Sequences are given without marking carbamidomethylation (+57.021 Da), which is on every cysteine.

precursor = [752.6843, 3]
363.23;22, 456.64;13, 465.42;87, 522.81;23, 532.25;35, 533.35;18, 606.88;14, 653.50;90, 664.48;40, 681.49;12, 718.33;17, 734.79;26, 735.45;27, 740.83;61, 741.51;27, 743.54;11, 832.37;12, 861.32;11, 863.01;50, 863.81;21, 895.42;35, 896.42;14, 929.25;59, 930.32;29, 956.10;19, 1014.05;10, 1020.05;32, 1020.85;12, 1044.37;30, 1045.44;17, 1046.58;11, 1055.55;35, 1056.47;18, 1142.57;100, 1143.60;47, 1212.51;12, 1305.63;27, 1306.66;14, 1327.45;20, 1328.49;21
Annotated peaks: 532.25 [y4], 718.33 [y5 +W], 832.37 [y6 +N], 929.25 [y7 +P], 465.42 [y7++], 1044.37 [y8 +D], 522.81 [y8++], 681.49 [y11++ +STE], 895.42 [b8], 1212.51 [b11 +STE], 606.88 [b11++], 1327.45 [b12 +D], 664.48 [b12++], 863.01 [b15++ +PNW], 956.10 [b16++ +W], 1020.05 [b17++ +Q], 1055.55 [b18++ +A], 896.42 [b8 isotope], 930.32 [y7 isotope], 1045.44 [y8 isotope], 1328.49 [b12 isotope]
Putative peptide: DGDILHIMSTEDPNWWQAK, confident, 99%
PTMs: none
Precursor error: -0.3 ppm
Bond coverage: 9 of 18
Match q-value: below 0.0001
Order taken from the database: D1-M8, S9-E11

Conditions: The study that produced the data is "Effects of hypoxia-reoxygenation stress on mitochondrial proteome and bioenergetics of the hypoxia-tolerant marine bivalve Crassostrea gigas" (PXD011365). The biological source of the sample is Magallana gigas. The sample was digested using trypsin. The fragment scans are low resolution (about ±0.5 m/z).